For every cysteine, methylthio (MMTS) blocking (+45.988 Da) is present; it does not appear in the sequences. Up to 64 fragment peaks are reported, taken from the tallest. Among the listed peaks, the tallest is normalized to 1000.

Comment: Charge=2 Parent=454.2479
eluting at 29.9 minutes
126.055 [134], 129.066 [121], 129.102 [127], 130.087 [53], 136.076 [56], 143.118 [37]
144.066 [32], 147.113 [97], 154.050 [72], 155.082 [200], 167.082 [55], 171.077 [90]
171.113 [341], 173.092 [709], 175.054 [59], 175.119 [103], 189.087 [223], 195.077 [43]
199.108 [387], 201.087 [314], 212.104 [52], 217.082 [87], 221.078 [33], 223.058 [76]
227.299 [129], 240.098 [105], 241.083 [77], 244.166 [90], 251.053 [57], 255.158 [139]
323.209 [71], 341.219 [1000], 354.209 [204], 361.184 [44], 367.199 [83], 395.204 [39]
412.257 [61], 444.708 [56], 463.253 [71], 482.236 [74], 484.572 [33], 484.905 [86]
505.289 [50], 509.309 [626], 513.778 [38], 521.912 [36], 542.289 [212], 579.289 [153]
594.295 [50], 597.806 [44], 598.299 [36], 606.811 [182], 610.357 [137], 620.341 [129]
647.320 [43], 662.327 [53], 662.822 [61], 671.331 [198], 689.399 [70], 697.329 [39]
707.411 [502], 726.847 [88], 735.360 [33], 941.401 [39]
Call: AEPTPAPPK
ID confidence: 99%
Lower-ranked matches: none found
Modifications: none | Molecular formula: C41H66N10O13 | Explained intensity: 57% | Neutral mass: 906.481 Da | Order not fixed by the main ion series: A1-E2
Identified fragments: y3 = 341.22, a2 = 173.09, y5 = 509.31, y7 = 707.41, internal-PT = 199.11, internal-PT-CO = 171.11, b2 = 201.09, y7(2+) = 354.21, y5(2+) = 255.16, y6 = 610.36, y1-H2O = 129.10, y1 = 147.11, y2 = 244.17, internal-PTPA = 367.20, y3-H2O = 323.21, y7-H2O = 689.40, y4 = 412.26, y1-NH3 = 130.09

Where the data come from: Species of origin: Arabidopsis thaliana. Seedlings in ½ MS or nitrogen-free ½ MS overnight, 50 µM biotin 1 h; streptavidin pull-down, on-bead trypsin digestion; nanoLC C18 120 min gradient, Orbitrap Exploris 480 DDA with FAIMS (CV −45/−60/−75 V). Sample details: strain: Col-0; material: seedlings, 7-day-old; extract: streptavidin pull-down of biotinylated proteins, on-bead trypsin digest. enzyme=trypsin. Instrument: Orbitrap Exploris 480, HCD.